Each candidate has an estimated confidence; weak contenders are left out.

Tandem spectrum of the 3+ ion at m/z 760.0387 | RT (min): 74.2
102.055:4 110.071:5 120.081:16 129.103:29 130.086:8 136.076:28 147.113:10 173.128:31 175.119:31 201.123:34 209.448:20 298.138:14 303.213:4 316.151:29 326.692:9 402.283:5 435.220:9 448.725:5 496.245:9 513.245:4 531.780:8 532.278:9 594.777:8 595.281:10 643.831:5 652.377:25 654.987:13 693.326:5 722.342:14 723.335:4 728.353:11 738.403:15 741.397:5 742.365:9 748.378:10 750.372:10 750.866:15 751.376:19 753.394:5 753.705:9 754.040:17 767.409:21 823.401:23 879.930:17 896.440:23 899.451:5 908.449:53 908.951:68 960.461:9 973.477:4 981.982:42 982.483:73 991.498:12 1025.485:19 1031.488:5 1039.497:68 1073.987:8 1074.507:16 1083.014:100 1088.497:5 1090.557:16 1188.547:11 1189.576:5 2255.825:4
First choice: ISDFGLSRDVYEEDSYVKR
Match confidence: secure, 99%
Other possibilities: -
Modifications: none; Molecular formula: C100H152N26O35; Theoretical neutral mass: 2277.0913 Da; Backbone bonds with an ion: 15 of 18; Protein: Proto-oncogene tyrosine-protein kinase receptor Ret (RET, P07949); Taxon: Homo sapiens; Observed mass: 2277.094 Da; Order taken from the database: S7-D9, S15-Y16
What each peak is:
- y1, 175.119
- y2, 303.213
- y3, 402.283
- y5, 652.377
- y5++, 326.692
- y6, 767.409
- y7, 896.440
- y7++, 448.725
- y8, 1025.485
- y8++, 513.245
- y9, 1188.547
- y9++, 594.777
- y13++, 823.401
- y14++, 879.930
- y15++, 908.449
- y16++, 981.982
- y16+++, 654.987
- y17++, 1039.497
- y18++, 1083.014
- y18+++, 722.342
- b2, 201.123
- b3, 316.151
- b9, 991.498
- b9++, 496.245
- b10, 1090.557
- y6-NH3, 750.372
- y11-NH3++, 693.326
- y15-H2O++, 899.451
- y18-H2O++, 1073.987
- y18-NH3++, 1074.507
- b3-H2O, 298.138
- b9-H2O, 973.477
- a2, 173.128
- p-H2O+++, 754.040
- imm. E, 102.055
- imm. F, 120.081
- imm. Y, 136.076
- y9++ isotope, 595.281
- y15++ isotope, 908.951
- y16++ isotope, 982.483

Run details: Taxonomy: Homo sapiens. Experimental condition: material: cultured breast cancer cells. The protease here was trypsin. Fragmentation | HCD.